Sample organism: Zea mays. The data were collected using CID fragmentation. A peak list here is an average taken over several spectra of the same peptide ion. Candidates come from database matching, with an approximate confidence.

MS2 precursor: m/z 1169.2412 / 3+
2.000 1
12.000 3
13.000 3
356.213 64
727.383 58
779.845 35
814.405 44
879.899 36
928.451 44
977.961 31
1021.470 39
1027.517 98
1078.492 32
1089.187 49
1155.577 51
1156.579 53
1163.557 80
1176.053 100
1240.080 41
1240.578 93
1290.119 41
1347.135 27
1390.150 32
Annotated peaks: 1176.053 (y21++) | 1027.517 (b9) | 1240.578 (y22++ iso1) | 1163.557 (precursor-NH3+++) | 356.213 (b3) | 727.383 (b6) | 1156.579 (b10 iso1) | 1155.577 (b10) | 814.405 (b7) | 928.451 (b8) | 1240.080 (y22++) | 1390.150 (y25++)
ID: EILIEESNVQPVNSPVTVC(+57.02)GDIHGQFHDLMK
Match probability: 0.60
Competing matches: anything else (0.40)